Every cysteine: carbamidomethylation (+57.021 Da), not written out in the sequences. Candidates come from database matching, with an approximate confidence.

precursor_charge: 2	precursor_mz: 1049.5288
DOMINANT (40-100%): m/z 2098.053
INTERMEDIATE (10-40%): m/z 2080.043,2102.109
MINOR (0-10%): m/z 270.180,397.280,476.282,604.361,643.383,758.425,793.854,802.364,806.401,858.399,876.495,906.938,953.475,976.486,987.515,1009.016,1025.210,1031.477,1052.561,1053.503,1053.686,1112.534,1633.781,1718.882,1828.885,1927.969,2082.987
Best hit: VAVLLM[Oxidation]DTQGTFDSQSTLR
Conf.: very high
Modifications: oxidation on M6; Chemical formula: C89H148N24O32S; Monoisotopic mass: 2097.0412 Da; Mass error: +0.9 ppm; Cleavages seen: 9 of 18; Taxon: Mus musculus
Annotated peaks: 270.180 [b3] | 397.280 [internal AVLL] | 476.282 [y4] | 643.383 [b6] | 758.425 [b7] | 806.401 [y7] | 858.399 [y15^2] | 953.475 [y8] | 987.515 [b9] | 1828.885 [y16] | 1927.969 [y17] | 2098.053 [prec]

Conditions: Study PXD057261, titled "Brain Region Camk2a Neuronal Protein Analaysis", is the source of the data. The origin of the sample is Mus musculus. The sample: extract: BONCAT-labelled protein enrichment (DBCO beads). For digestion, trypsin was used. Acquired on timsTOF Pro.